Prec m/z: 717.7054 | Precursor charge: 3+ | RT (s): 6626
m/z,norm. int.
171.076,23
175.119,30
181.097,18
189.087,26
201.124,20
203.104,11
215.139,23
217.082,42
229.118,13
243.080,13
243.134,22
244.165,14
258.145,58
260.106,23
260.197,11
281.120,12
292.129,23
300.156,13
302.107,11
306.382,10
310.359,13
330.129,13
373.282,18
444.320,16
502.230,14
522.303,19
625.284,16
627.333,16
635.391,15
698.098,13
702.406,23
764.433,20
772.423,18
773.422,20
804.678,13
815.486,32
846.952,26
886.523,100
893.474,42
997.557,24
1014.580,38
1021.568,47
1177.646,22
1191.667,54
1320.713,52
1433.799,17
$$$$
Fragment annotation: no assignments
Proposed sequence: unidentified

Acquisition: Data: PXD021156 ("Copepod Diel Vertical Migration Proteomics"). Sample source (organism): Pleuromamma xiphias. Sample details: material: whole body (single copepod); setting: open ocean, subtropical Atlantic, plankton tow. Protease: trypsin. The measurements used Q Exactive as the mass spectrometer and HCD for fragmentation.